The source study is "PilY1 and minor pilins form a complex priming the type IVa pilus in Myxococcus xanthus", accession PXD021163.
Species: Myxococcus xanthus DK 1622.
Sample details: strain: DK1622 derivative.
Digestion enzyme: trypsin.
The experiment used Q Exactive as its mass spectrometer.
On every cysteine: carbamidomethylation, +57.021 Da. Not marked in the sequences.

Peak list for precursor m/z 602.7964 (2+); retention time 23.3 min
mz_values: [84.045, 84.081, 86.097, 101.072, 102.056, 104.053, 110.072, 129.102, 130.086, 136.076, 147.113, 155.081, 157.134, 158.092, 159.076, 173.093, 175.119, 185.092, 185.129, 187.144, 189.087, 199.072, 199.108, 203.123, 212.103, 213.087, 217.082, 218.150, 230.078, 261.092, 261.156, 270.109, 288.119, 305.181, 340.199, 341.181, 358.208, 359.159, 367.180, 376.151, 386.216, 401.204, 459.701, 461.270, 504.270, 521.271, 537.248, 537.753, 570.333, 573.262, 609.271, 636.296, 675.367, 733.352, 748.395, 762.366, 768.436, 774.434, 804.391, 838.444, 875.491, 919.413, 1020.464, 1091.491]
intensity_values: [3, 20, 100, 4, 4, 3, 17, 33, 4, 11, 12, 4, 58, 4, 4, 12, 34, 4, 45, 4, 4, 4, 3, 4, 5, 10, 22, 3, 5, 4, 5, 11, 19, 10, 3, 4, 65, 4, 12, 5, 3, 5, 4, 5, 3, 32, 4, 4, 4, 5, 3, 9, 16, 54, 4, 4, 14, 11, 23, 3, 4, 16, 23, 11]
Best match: LATDAPDYPNK
Confidence in the match: 0.99
Mods: none; Formula: C53H81N13O19; Mass error: +0.9 ppm; Share of listed intensity explained: 78%; Cleavages seen: 10 of 10; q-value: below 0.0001; Measured neutral mass: 1203.578 Da
Matched peaks: 147.11 (y1); 261.16 (y2); 358.21 (y3); 521.27 (y4); 636.30 (y5); 733.35 (y6); 367.18 (y6²⁺); 804.39 (y7); 919.41 (y8); 1020.46 (y9); 1091.49 (y10); 185.13 (b2); 401.20 (b4); 129.10 (y1-H2O); 130.09 (y1-NH3); 340.20 (y3-H2O); 341.18 (y3-NH3); 537.25 (y10-H2O²⁺); 157.13 (a2); 155.08 (internal-AT-H2O); 173.09 (internal-AT); 185.09 (internal-PD-CO); 189.09 (internal-TD-CO); 199.07 (internal-TD-H2O); 212.10 (internal-PN); 213.09 (internal-PD); 217.08 (internal-TD); 270.11 (internal-ATD-H2O); 288.12 (internal-ATD); 359.16 (internal-ATDA); 376.15 (internal-PDY); 84.08 (imm(K-NH3)); 86.10 (imm(L/I)); 136.08 (imm(Y)); 537.75 (y10-H2O²⁺ M+1)